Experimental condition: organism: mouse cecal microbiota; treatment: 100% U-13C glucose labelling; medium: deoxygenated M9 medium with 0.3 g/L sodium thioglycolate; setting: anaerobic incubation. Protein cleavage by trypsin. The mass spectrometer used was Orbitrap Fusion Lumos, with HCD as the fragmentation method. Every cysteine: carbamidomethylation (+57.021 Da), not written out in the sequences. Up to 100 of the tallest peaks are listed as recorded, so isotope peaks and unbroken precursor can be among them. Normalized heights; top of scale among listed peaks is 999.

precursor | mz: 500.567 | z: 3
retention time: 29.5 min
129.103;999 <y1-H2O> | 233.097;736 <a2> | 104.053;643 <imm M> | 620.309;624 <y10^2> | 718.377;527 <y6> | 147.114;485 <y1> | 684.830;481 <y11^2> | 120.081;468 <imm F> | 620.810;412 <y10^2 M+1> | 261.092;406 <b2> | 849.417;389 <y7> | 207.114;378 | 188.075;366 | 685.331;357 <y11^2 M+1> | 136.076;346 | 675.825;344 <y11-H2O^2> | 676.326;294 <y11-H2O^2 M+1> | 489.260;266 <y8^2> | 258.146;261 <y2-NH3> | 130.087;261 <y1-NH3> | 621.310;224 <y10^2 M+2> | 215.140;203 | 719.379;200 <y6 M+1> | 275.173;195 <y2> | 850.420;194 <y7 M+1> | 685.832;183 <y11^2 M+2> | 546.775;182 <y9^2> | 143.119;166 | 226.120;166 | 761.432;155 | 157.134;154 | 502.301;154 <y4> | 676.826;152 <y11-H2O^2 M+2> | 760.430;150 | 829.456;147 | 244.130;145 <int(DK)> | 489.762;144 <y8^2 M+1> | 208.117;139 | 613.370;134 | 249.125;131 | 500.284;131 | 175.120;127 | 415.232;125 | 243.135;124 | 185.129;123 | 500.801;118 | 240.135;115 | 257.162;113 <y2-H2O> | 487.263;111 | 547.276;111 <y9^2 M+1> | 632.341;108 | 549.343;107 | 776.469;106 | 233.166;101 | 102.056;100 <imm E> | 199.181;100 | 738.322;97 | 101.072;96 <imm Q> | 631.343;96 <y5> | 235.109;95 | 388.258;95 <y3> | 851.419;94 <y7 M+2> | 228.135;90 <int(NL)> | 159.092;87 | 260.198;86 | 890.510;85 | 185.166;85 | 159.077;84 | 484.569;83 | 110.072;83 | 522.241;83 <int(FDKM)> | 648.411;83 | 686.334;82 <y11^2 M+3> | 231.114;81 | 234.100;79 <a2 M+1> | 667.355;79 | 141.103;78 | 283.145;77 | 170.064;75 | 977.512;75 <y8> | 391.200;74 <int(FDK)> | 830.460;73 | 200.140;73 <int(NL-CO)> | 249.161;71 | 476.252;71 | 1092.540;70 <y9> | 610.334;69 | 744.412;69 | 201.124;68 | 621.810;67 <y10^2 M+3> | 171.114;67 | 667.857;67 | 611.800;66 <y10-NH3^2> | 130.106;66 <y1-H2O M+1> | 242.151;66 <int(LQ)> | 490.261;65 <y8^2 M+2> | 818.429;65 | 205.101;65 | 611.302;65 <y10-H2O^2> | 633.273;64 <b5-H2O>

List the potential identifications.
{"MEFDKMSENLQK": 0.99}

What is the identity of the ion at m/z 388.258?
Identity of m/z 388.258: y3 - the last 3 residues (LQK), charge 1+.